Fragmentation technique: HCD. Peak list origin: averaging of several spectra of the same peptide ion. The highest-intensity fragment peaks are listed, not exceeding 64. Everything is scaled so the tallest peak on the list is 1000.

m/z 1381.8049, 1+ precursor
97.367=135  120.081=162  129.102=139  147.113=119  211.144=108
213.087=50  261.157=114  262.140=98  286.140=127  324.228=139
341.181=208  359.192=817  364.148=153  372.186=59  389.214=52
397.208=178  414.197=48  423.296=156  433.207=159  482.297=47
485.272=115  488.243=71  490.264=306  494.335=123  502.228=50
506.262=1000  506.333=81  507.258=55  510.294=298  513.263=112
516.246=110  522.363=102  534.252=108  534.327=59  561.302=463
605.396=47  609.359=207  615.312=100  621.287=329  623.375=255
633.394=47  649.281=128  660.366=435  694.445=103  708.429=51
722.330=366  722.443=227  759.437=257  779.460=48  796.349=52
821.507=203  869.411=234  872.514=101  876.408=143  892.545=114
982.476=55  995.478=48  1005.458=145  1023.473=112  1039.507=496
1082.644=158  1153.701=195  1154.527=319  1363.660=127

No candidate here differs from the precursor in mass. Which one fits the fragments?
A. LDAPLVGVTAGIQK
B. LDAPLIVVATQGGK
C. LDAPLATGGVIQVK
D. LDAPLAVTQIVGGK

Result: B, LDAPLIVVATQGGK.

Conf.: 0.99
Fragment annotation:
- 129.102: y1-H2O
- 147.113: y1
- 261.157: y3
- 324.228: int(PLI)
- 389.214: y4
- 397.208: b4
- 423.296: int(PLIV)
- 482.297: a5
- 490.264: y5
- 510.294: b5
- 522.363: int(PLIVV)
- 561.302: y6
- 623.375: b6
- 660.366: y7
- 694.445: a7
- 722.443: b7
- 759.437: y8
- 821.507: b8
- 872.514: y9
- 892.545: b9
- 1082.644: y11
- 1153.701: y12